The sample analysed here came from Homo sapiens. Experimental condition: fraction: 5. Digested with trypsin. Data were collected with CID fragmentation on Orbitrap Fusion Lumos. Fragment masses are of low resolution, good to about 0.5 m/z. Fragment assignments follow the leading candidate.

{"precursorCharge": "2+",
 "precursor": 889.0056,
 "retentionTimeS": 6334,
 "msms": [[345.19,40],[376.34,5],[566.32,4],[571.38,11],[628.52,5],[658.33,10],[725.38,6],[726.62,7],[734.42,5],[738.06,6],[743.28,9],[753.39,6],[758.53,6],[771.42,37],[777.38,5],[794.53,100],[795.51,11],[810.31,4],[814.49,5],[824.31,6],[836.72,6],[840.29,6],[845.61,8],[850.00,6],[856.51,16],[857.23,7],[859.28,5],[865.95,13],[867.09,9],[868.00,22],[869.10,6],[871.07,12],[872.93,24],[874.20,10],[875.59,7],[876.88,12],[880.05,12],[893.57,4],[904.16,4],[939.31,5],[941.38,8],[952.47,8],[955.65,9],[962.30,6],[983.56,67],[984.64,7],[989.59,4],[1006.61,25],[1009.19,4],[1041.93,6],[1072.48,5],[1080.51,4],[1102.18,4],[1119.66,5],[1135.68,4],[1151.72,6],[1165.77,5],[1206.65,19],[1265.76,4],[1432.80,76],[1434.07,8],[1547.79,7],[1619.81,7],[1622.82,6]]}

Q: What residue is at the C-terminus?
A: Arginine (R)

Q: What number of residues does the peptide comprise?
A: Residues: 15.

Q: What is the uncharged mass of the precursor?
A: M = (m/z − 1.00728) × 2 = 1775.997 Da.

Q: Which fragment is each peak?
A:
- 345.19: b1
- 571.38: b3
- 658.33: b4
- 743.28: a5
- 753.39: b5-18
- 771.42: b5
- 777.38: y8-17
- 794.53: y8
- 795.51: y8 13C
- 856.51: a6
- 875.59: y9-18
- 880.05: parent-18^2+
- 893.57: y9
- 955.65: a7
- 983.56: b7
- 984.64: b7 13C
- 989.59: y10-17
- 1006.61: y10
- 1080.51: b8
- 1119.66: y11
- 1151.72: b9
- 1206.65: y12
- 1432.80: y14

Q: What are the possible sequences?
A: (tmt)-DPESLLVPAPLSGPR
Estimated confidence: 0.99

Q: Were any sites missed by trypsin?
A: No, none.

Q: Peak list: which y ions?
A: y8, y9, y10, y11, y12 and y14.

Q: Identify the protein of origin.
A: Nonsense-mediated mRNA decay factor SMG8 (SMG8, Q8ND04), residues 363 to 377.